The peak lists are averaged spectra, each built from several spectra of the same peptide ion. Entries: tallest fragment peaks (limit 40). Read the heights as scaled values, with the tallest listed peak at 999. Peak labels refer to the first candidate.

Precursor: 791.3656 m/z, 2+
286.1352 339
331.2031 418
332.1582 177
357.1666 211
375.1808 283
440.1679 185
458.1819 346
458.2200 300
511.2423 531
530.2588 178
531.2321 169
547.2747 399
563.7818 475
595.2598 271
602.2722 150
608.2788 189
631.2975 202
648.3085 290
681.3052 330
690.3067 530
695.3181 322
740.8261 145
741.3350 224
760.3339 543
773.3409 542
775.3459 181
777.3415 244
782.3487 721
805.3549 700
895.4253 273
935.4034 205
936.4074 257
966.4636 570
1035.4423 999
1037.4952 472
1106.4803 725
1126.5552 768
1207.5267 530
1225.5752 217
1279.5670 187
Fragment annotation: y3 331.2031, y7 805.3549, y10 1106.4803, y11 1207.5267, y13(2+) 690.3067, y14(2+) 740.8261, b4 375.1808, b7 648.3085, b8 777.3415, b10 1035.4423, y11-H2O(2+) 595.2598, y13-H2O(2+) 681.3052, b3-H2O 286.1352, b4-H2O 357.1666, b5-H2O 458.2200, precursor-H2O(2+) 782.3487, y14(2+) M+1 741.3350
Peptide candidates:
1) TTTATATEEESEGVR, 0.99
Explained intensity: 49% | Bonds covered: 8 of 14 | Stretches of unproven order: T3-A4, A6-T7, S11-E12, G13-R15

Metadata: Species: Zea mays. Peptide fragmentation: CID.